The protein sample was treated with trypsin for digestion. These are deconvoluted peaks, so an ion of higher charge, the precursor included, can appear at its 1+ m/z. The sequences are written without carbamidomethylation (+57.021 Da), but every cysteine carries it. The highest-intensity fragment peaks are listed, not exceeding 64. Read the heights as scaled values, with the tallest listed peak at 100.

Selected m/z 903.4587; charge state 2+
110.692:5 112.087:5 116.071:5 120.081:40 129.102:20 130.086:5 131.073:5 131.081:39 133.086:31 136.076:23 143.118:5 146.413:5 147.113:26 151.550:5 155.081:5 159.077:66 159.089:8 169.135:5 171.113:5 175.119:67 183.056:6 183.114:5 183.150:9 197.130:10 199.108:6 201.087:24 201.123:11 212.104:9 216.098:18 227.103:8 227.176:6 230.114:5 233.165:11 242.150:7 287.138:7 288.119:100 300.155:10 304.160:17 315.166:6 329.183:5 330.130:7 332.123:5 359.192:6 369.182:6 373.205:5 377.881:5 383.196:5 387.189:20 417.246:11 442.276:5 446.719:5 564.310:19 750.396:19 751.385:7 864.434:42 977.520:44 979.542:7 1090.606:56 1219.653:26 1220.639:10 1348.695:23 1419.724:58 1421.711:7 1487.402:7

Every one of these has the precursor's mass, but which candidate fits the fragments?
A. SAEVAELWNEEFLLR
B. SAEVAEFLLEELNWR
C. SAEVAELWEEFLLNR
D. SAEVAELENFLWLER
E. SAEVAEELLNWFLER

Final answer: E, SAEVAEELLNWFLER. The matched b and y ions number 7 for A, 7 for B, 7 for C, 10 for D and 14 for E.

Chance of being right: 99%
Fragment annotation: y1 +R at 175.119, y2 +E at 304.160, y3 +L at 417.246, y4 +F at 564.310, y5 +W at 750.396, y6 +N at 864.434, y7 +L at 977.520, y8 +L at 1090.606, y9 +E at 1219.653, y10 +E at 1348.695, y11 +A at 1419.724, b2 +SA at 159.077, b3 +E at 288.119, b4 +V at 387.189, y2-NH3 at 287.138, y12-NH3++ at 751.385, b4-H2O at 369.182, a2 at 131.081, a4 at 359.192, int(VA-CO) at 143.118, int(VA) at 171.113, int(AE) at 201.087, int(LL) at 227.176, int(AEV) at 300.155, int(AEE) at 330.130, imm(R-NH3) at 112.087, imm(F) at 120.081, imm(W) at 159.089